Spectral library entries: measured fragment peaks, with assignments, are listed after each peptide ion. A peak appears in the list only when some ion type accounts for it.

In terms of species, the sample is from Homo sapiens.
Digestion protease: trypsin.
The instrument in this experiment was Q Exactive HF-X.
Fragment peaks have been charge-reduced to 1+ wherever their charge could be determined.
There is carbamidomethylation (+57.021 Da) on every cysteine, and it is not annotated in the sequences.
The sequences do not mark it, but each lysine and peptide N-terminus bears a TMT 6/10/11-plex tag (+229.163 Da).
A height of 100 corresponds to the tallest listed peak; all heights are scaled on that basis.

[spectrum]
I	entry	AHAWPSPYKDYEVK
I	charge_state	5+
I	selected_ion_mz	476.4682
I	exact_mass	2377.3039
#ProductMz,norm. int. (%),label
611.364,100.0,y6-18^2
110.072,48.0,imm. H
230.171,38.8,whole tag
376.277,30.6,y1
695.384,23.1,b4
509.305,22.8,b3
136.076,21.4,imm. Y
733.410,14.5,int PYKD
159.092,13.9,imm. W
667.389,12.0,a4
438.268,11.2,b2
861.459,9.0,b6-18
879.470,6.8,b6
792.438,5.5,b5
604.388,4.3,y3
618.383,4.1,int PYK
917.496,4.0,int PSPYKD
102.055,3.9,imm. E
Confidence: 0.99

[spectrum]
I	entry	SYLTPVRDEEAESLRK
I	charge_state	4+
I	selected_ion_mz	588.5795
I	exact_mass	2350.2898
#ProductMz,norm. int. (%),label
230.171,100.0,whole tag
376.277,27.9,y1
136.076,26.1,imm. Y
732.495,10.9,y4
480.268,9.0,b2
1640.885,8.5,y12-17
1419.736,7.4,b10
593.351,7.3,b3
317.203,6.5,b1
112.087,5.9,imm. R-17
102.055,5.8,imm. E
694.399,5.6,b4
932.575,5.5,y6
1619.817,5.4,b12
515.353,4.8,y2-17
1305.689,4.4,y9
1490.771,3.9,b11
1444.769,3.8,y10-17
Confidence: 0.99

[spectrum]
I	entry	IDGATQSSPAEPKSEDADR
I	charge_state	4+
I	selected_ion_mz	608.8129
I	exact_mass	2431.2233
#ProductMz,norm. int. (%),label
1443.731,100.0,y11
1146.598,97.1,y8
586.342,85.3,b4
230.171,75.8,whole tag
175.120,68.3,y1
515.304,53.9,b3
669.379,53.6,b5-18
361.184,38.6,y3
687.389,38.6,b5
458.282,29.5,b2
558.347,29.5,a4
1346.678,27.7,y10
101.071,21.5,imm. Q
169.098,20.4,int PA
1617.797,20.2,y13
1275.642,17.0,y9
884.470,15.2,b7-18
1530.760,14.2,y12
141.103,14.1,int PA-28
343.255,11.0,b1
797.437,10.1,b6-18
815.449,10.1,b6
212.104,9.4,int TQ-18
476.211,9.2,y4
786.419,8.3,int PKSED
102.055,7.9,imm. E
972.492,7.5,b8-17
158.093,7.2,y1-17
659.394,7.0,a5
230.114,6.6,int TQ
112.087,6.2,imm. R-17
315.260,6.2,a1
Confidence: 0.99

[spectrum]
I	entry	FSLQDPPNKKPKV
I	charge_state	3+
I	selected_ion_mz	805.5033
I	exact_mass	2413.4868
#ProductMz,norm. int. (%),label
1595.067,100.0,y8
820.443,58.9,b5
230.171,27.5,whole tag
2414.504,21.2,precursor
1498.013,20.7,y7
572.399,10.4,y3
377.240,7.8,b1
464.272,7.4,b2
1023.674,6.4,int PPNKK
705.416,5.4,b4
577.356,5.2,b3
349.245,3.9,a1
1400.959,3.6,y6
1578.046,2.8,y8-17
929.659,2.2,y4
1286.918,2.1,y5
549.361,2.1,a3
1843.112,1.6,b10
666.416,1.6,int PPNK
436.277,1.2,a2
Confidence: 0.99